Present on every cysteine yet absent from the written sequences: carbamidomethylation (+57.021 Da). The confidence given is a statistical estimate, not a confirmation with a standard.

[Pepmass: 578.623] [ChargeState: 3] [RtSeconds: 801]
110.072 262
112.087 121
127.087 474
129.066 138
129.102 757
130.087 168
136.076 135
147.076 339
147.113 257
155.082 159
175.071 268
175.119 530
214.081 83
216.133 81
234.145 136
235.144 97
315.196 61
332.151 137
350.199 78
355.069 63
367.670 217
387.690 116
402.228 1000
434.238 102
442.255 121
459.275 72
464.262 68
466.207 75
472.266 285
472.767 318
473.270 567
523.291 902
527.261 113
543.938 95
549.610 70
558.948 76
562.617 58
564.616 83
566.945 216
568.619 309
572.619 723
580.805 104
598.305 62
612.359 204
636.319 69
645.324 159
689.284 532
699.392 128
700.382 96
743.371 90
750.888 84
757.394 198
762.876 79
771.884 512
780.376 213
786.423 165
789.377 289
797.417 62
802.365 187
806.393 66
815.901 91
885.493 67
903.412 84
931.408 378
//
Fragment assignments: 175.119 y1 | 459.275 y3 | 315.196 y5²⁺ | 402.228 y7²⁺ | 523.291 y9²⁺ | 580.805 y10²⁺ | 645.324 y11²⁺ | 549.610 y15³⁺ | 175.071 b2 | 689.284 b7 | 802.365 b8 | 931.408 b9 | 466.207 b9²⁺ | 780.376 b15²⁺ | 442.255 y3-NH3 | 612.359 y5-NH3 | 699.392 y6-NH3 | 350.199 y6-NH3²⁺ | 786.423 y7-NH3 | 636.319 y11-H2O²⁺ | 743.371 y13-NH3²⁺ | 771.884 y14-NH3²⁺ | 214.081 b3-H2O | 147.076 a2 | 903.412 a9 | 572.619 precursor-H2O³⁺ | 112.087 immonium R-NH3
Best hit: SSGGREDLESSGLQRR
Certainty: 0.99
Molecular formula: C67H116N26O28; Theoretical neutral mass: 1732.8452 Da; Cleavages seen: 10 of 15; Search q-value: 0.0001; Species: Homo sapiens; Measured neutral mass: 1732.847 Da; Order not fixed by the main ion series: G3-R5, G12-L13, Q14-R15

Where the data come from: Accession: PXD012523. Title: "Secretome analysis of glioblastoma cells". The analysed material came from Homo sapiens. Recorded for this sample: strain: LN308 glioblastoma cell line; material: conditioned medium (secretome); medium: serum-free DMEM; extract: ethanol-precipitated proteins, tryptic digest. Proteins were digested with trypsin. Instrument: Q Exactive, HCD.